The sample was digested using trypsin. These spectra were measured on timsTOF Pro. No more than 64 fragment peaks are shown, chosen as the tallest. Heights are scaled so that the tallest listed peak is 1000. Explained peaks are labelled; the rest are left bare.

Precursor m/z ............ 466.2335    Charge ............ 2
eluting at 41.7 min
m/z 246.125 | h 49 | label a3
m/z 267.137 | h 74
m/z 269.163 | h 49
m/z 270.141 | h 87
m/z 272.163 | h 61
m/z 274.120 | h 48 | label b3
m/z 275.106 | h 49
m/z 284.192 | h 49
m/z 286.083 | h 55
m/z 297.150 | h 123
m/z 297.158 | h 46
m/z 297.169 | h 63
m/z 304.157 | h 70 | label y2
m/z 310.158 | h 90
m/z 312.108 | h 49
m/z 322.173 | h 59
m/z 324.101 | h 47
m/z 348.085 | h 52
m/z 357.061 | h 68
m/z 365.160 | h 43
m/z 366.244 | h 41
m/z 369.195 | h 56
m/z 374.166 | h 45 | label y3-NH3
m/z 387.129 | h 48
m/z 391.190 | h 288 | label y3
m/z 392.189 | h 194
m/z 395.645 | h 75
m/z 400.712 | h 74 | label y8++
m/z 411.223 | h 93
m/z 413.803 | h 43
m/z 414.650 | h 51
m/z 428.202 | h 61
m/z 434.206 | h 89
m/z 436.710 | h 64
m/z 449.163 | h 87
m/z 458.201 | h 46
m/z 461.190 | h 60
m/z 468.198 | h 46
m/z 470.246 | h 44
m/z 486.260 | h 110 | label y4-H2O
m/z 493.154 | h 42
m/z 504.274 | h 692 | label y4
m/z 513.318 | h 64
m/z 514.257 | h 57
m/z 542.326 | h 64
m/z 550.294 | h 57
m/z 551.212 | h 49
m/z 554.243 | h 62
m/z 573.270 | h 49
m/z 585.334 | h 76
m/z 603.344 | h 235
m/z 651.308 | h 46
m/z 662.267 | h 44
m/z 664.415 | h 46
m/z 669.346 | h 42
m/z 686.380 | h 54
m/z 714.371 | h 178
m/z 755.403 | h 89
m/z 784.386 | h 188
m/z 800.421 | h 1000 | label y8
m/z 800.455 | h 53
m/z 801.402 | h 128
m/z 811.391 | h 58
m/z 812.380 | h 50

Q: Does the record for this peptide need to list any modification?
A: No, none to report.

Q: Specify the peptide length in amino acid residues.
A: 9 residues in total.

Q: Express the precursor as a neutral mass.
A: 930.452 Da, which is the difference m/z − 1.00728 multiplied by 2.

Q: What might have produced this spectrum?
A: MAAGPISER
Confidence: 90%

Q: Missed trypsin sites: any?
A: Zero missed sites.